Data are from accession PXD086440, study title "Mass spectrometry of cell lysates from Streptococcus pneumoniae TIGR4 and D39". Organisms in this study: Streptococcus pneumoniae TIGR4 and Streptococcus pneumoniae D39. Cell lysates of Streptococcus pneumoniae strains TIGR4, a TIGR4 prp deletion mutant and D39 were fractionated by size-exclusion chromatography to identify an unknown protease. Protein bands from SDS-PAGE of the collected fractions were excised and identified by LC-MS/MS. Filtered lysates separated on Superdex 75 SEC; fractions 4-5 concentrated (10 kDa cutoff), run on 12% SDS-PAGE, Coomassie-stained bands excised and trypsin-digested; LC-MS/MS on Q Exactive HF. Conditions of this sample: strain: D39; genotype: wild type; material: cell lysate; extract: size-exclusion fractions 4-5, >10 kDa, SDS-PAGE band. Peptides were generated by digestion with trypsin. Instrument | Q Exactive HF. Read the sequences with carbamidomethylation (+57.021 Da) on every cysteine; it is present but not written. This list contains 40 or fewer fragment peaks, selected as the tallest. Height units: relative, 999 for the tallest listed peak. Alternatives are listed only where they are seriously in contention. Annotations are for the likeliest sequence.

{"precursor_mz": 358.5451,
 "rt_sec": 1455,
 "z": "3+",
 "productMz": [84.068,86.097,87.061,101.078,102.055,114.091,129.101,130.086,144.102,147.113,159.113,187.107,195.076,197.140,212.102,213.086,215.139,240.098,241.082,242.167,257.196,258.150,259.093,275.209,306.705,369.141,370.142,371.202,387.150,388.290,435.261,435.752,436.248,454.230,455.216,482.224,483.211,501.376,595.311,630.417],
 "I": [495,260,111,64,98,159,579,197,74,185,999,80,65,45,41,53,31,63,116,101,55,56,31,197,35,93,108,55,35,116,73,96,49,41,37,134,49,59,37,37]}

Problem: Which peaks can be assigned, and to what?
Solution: y_1 +K = 147.113 | y_2 +K = 275.209 | y_3 +I = 388.290 | y_4 +I = 501.376 | y_5 +E = 630.417 | b_2 +SV = 187.107 | y_1-H2O = 129.101 | y_1-NH3 = 130.086 | y_2-H2O = 257.196 | y_5-H2O++ = 306.705 | y_7-H2O++ = 435.261 | y_7-NH3++ = 435.752 | a_2 = 159.113 | EE-H2O internal = 241.082 | EE internal = 259.093 | QEE-H2O internal = 369.141 | QEE internal = 387.150 | imm L/I = 86.097 | imm E = 102.055

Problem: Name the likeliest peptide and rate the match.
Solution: SVQEEIIKK (99%)

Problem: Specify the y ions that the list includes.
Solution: y1, y2, y3, y4 and y5.

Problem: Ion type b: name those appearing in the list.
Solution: b2.